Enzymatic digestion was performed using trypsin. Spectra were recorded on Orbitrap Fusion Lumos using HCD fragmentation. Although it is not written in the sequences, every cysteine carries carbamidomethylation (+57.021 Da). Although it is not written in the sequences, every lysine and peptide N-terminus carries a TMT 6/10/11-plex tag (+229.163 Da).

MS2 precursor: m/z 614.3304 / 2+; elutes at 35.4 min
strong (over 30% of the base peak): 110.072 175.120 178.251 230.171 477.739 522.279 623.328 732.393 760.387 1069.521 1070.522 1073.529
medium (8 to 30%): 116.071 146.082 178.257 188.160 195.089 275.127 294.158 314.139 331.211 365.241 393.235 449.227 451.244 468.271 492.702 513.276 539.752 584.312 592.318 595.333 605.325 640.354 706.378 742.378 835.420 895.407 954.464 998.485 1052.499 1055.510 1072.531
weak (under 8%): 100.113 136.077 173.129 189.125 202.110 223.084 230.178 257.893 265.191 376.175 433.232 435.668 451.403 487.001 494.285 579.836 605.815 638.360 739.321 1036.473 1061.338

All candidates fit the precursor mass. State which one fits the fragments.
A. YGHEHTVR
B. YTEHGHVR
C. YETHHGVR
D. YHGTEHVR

C fits best. How many b and y ions match? 5 for A, 10 for B, 13 for C and 5 for D.

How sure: 0.99
Annotation:
* 175.120 = y1
* 331.211 = y3
* 468.271 = y4
* 605.325 = y5
* 706.378 = y6
* 835.420 = y7
* 393.235 = b1
* 522.279 = b2
* 623.328 = b3
* 760.387 = b4
* 449.227 = b5 2+
* 954.464 = b6
* 477.739 = b6 2+
* 451.244 = y4-NH3
* 742.378 = b4-H2O
* 365.241 = a1
* 494.285 = a2
* 595.333 = a3
* 732.393 = a4
* 605.815 = precursor-NH3 2+
* 195.089 = int HG
* 275.127 = int HH
* 294.158 = int HGV
* 376.175 = int THH
* 110.072 = immonium H
* 136.077 = immonium Y
* 230.171 = cleaved tag